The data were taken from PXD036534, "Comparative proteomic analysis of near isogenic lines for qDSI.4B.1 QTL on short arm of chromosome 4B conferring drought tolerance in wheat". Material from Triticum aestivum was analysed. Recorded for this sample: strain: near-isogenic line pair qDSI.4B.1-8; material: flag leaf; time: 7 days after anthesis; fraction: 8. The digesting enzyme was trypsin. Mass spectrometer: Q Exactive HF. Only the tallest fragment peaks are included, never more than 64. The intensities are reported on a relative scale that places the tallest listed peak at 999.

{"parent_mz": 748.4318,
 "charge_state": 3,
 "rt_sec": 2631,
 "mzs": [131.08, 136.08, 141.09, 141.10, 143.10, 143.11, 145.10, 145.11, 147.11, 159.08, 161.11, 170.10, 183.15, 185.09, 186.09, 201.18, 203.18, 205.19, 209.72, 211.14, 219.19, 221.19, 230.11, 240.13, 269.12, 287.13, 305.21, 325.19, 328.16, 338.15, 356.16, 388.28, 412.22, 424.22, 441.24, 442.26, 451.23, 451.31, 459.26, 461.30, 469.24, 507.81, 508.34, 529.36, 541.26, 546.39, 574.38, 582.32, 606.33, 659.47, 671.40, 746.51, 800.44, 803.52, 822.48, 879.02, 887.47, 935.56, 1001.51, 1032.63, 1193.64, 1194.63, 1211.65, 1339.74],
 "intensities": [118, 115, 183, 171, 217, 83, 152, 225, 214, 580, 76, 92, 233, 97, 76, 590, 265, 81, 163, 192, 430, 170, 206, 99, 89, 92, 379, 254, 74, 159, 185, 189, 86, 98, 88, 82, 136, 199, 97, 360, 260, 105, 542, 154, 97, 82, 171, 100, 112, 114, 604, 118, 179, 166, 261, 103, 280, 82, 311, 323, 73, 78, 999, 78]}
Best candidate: TGAGSLLK[iTRAQ8plex]PLNSEYGK[iTRAQ8plex]
Est. probability: 0.99
Error: -2.1 ppm; Precursor neutral mass: 2242.274 Da; Order not shown by the fragments: T1-G2, P9-L10
Assignments: 131.08 a2, 136.08 Imm-Y, 159.08 b2, 183.15 int. PL-CO, 186.09 int. GAG, 211.14 int. PL, 230.11 b3, 269.12 b4-H2O, 287.13 b4, 305.21 tag ion, 325.19 int. PLN, 356.16 b5-H2O, 412.22 int. PLNS, 451.31 y1, 469.24 b6-H2O, 507.81 b8-H2O^2+, 508.34 y2, 541.26 int. PLNSE, 546.39 int. LK[iTRAQ8plex], 582.32 b7-H2O, 606.33 y8^2+, 659.47 int. LLK[iTRAQ8plex], 671.40 y3, 746.51 int. SLLK[iTRAQ8plex], 800.44 y4, 822.48 y9^2+, 879.02 y10^2+, 887.47 y5, 935.56 y11^2+, 1001.51 y6, 1032.63 b8, 1193.64 y8-H2O, 1194.63 y8-NH3, 1211.65 y8